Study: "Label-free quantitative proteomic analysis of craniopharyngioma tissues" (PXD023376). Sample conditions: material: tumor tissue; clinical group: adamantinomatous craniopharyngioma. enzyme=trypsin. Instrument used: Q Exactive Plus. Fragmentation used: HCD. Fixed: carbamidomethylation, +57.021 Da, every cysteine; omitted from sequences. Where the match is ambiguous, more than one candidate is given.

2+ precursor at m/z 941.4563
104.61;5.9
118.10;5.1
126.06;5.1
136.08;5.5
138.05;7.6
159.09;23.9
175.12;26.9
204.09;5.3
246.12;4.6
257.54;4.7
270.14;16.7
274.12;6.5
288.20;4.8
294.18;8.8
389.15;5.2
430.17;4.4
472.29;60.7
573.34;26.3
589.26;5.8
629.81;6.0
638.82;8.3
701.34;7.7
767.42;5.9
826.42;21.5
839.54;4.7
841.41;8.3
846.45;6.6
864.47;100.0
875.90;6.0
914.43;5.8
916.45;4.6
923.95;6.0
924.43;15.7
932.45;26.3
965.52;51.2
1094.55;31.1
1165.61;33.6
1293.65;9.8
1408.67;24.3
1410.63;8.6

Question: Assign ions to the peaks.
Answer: W immonium = 159.09, y1 = 175.12, internal SW-CO = 246.12, b3-H2O = 270.14, internal SW = 274.12, y2 = 288.20, internal SWD = 389.15, internal WDQ = 430.17, y4 = 472.29, y5 = 573.34, b5 = 589.26, y12-NH3^2 = 638.82, y7 = 767.42, y15^2 = 841.41, y8-H2O = 846.45, y8 = 864.47, y16-H2O^2 = 875.90, precursor-H2O^2 = 932.45, y9 = 965.52, y10 = 1094.55, y11 = 1165.61, y12 = 1293.65, y13 = 1408.67, b13 = 1410.63

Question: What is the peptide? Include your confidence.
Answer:
* LSSWDQAETPGHTPSLR, 0.99

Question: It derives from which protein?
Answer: Splicing factor 3B subunit 1 (SF3B1, O75533), residues 215 to 231.

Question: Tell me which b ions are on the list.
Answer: b5 and b13.

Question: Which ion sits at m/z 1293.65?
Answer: The signal at m/z 1293.65 corresponds to y12, namely the last 12 residues (QAETPGHTPSLR), charge 1+.

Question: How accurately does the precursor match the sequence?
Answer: The theoretical value, m/z 941.4581, yields a relative error of -1.9 ppm.